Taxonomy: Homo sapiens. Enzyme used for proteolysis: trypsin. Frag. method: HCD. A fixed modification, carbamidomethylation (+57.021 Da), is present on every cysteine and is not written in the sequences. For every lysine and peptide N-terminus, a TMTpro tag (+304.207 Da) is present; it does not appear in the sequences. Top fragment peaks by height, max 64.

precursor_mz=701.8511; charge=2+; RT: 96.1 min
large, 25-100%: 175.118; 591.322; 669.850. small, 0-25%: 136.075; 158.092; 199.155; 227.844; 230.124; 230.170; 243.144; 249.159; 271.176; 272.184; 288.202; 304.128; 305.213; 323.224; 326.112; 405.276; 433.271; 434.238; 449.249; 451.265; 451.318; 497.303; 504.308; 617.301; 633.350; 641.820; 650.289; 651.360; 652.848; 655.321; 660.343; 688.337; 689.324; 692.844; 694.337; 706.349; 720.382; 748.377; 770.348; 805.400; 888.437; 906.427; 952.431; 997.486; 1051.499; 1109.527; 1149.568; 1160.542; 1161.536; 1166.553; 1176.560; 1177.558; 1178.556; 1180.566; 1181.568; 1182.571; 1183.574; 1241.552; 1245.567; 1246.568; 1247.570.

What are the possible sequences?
{"QAEN[+0.9840]GM[+15.9949]YIR": "confident"}

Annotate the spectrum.
| m/z | ion |
|---|---|
| 669.850 | p-CH4SO++ |
| 591.322 | y5-CH4SO+ |
| 175.118 | y1+ |
| 136.075 | imm Y |
| 748.377 | b4+ |
| 706.349 | y6-CH4SO+ |
| 655.321 | y5+ |
| 433.271 | b1+ |
| 633.350 | b3+ |
| 305.213 | whole tag |
| 504.308 | b2+ |
| 158.092 | y1-NH3+ |
| 805.400 | b5+ |
| 906.427 | y8-CH4SO+ |
| 888.437 | b6-CH4SO+ |
| 434.238 | y3-NH3+ |
| 451.265 | y3+ |
| 271.176 | y2-NH3+ |
| 405.276 | a1+ |
| 720.382 | a4+ |
| 288.202 | y2+ |
| 770.348 | y6+ |
| 952.431 | b6+ |
| 1051.499 | b7-CH4SO+ |
| 692.844 | p-H2O++ |

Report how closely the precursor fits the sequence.
The mass error is -0.5 ppm, as the calculated m/z is 701.8514.